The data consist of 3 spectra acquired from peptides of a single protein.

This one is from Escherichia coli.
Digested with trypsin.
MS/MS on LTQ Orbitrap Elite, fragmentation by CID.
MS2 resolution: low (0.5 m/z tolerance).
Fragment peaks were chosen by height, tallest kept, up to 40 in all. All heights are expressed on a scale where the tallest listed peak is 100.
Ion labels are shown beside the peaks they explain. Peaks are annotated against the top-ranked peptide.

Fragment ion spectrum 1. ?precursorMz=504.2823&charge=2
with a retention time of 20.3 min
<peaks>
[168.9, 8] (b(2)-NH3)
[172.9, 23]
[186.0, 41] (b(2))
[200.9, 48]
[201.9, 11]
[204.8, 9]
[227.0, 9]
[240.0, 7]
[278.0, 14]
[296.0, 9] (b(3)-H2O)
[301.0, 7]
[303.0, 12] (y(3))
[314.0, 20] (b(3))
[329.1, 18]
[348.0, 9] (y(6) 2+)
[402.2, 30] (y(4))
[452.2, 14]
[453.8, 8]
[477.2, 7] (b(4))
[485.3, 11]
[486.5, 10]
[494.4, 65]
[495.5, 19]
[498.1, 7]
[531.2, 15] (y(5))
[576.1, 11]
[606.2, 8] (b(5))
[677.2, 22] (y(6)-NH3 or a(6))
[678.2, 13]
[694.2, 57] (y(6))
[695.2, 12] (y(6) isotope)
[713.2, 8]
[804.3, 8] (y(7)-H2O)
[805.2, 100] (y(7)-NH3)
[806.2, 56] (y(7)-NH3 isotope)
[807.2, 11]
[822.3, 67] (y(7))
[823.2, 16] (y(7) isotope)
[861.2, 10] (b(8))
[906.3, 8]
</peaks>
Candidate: GKQYEVGVK
Certainty: almost certain

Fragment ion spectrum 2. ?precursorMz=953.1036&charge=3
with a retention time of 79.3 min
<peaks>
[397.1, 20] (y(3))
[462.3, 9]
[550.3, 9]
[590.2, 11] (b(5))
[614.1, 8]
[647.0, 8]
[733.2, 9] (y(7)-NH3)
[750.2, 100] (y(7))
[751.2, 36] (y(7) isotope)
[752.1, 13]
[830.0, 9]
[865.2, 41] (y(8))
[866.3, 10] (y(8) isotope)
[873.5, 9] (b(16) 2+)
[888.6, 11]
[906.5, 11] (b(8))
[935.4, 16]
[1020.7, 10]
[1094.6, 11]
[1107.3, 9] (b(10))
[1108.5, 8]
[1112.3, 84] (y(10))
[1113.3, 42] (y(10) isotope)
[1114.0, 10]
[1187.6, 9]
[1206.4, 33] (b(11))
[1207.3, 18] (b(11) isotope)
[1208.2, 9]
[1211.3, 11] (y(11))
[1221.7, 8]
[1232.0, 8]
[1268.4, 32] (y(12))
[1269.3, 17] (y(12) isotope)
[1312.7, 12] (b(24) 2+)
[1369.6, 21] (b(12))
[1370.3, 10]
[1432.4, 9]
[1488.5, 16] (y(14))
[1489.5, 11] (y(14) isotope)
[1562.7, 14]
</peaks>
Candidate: FAENKTSQNSVYGYGVC(+57.02)SDPANAYSK
Certainty: almost certain

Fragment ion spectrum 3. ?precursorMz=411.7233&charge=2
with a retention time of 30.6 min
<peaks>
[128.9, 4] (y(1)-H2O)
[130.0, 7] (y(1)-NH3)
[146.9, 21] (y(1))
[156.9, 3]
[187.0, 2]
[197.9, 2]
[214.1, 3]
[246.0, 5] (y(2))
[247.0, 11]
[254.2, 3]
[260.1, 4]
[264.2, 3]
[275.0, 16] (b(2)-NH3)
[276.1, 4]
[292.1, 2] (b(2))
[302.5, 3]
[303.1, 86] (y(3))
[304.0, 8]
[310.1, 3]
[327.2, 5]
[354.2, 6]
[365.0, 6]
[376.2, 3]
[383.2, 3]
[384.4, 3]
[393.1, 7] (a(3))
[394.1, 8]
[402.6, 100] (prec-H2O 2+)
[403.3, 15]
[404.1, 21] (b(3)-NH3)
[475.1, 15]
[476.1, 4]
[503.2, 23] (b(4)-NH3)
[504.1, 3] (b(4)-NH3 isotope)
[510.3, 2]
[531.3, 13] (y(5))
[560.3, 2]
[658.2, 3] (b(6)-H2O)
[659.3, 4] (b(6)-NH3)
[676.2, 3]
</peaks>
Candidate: QYEVGVK
Certainty: almost certain

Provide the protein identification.
Ferrichrome outer membrane transporter/phage receptor (fhuA, P06971).

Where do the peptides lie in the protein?
FAENKTSQNSVYGYGVCSDPANAYSK (335-360), GKQYEVGVK (551-559), QYEVGVK (553-559).

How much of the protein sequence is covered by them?
The peptides cover 35 of the 747 residues, i.e. 5%.